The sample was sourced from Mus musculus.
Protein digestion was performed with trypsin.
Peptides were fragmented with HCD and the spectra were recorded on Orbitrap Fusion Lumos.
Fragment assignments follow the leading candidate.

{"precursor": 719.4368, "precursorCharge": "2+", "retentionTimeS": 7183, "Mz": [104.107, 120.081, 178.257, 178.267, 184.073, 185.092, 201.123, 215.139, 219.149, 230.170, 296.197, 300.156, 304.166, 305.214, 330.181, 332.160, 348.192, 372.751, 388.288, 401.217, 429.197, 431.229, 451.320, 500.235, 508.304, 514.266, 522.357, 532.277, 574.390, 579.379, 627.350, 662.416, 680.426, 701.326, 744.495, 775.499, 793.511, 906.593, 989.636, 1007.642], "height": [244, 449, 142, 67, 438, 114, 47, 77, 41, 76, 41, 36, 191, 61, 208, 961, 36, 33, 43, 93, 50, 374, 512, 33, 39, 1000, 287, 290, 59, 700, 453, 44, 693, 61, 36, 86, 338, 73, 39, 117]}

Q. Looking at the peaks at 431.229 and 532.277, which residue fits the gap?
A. Taking the difference yields 101.048, in agreement with threonine (T), residue mass 101.048.

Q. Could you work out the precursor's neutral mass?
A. Mass (neutral) 1436.859 Da, computed as (m/z − 1.00728) × 2.

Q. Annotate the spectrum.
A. 451.320 y1 +K(tmtpro), 522.357 y2 +A, 579.379 y3 +G, 680.426 y4 +T, 793.511 y5 +L, 906.593 y6 +L, 1007.642 y7 +T, 185.092 b2 +(ac)-AA, 332.160 b3 +F, 431.229 b4 +V, 532.277 b5 +T, 662.416 y4-H2O, 775.499 y5-H2O, 989.636 y7-H2O, 514.266 b5-H2O, 627.350 b6-H2O, 304.166 a3, 201.123 VT internal, 215.139 TL internal, 330.181 FVT-H2O internal, 348.192 FVT internal, 120.081 Imm-F, 305.214 cleaved tag

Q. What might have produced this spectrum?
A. {"(ac)-AAFVTLLTGAK(tmtpro)": "99%"}

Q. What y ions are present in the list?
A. y1, y2, y3, y4, y5, y6 and y7.

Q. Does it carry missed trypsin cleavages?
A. Count: 0.

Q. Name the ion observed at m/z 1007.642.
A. Identity of m/z 1007.642: y7 - the last 7 residues (TLLTGAK), charge 1+.

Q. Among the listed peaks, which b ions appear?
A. b2, b3, b4 and b5.